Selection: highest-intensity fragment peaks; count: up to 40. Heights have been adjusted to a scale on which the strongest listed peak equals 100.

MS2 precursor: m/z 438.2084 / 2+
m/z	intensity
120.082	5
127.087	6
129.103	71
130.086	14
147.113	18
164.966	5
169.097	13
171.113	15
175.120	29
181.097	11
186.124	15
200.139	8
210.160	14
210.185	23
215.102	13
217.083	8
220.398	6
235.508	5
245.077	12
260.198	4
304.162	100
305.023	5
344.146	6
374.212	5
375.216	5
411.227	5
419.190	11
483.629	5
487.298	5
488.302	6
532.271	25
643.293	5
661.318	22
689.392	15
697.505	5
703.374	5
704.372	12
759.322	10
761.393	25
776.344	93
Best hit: VN[Deamidated]ELDER
Est. probability: 99%
Modified residues: deamidation on N2; Formula: C35H58N10O16; Share of listed intensity explained: 49%; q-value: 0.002; Protein's organism: Bacillus subtilis; Measured neutral mass: 874.402 Da; Order taken from the database: none
Fragment assignments:
y1: 175.120
b2: 215.102
internal-N[Deamidated]E-CO: 217.083
internal-N[Deamidated]E: 245.077
y2: 304.162
b3: 344.146
y3: 419.190
y4: 532.271
y5: 661.318
y6-NH3: 759.322
y6: 776.344

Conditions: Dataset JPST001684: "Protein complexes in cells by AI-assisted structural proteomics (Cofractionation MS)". The sample comes from Bacillus subtilis subsp. subtilis str. 168. The study maps protein–protein interactions in Bacillus subtilis by combining in-cell crosslinking MS, co-fractionation MS and AlphaFold-Multimer structure prediction. In this co-fractionation dataset, lysates of cells crosslinked in vivo with DSSO and of untreated cells (three replicates each) were separated by size exclusion chromatography and fractions analysed by label-free LC-MS/MS to compare co-elution profiles. Experimental condition: strain: 168. For digestion, trypsin was used. MS used: Q Exactive.